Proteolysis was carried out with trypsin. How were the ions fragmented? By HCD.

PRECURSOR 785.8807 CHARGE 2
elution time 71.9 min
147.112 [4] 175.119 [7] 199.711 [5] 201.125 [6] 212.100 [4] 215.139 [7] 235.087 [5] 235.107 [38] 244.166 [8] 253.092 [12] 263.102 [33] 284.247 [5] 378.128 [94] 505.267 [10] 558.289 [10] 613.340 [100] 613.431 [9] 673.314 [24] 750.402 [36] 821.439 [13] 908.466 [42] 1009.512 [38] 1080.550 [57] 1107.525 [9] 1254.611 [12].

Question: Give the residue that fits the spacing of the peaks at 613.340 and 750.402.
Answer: With a residue mass of 137.059, histidine (H) matches the gap of 137.062.

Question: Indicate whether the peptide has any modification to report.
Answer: No, none.

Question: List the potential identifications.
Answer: DFDIATSAHPNQVR (99%)

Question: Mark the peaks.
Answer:
  175.119 y1
  235.107 a2
  263.102 b2
  378.128 b3
  613.340 y5
  750.402 y6
  821.439 y7
  908.466 y8
  1009.512 y9
  1080.550 y10

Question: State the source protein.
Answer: Poly(A) polymerase (B9G79_02170, A0A1Z3N4P5, Bdellovibrio bacteriovorus), residues 59 to 72.

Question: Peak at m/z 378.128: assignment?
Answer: Peak at m/z 378.128, assigned b3: the first 3 residues (DFD), charge 1+.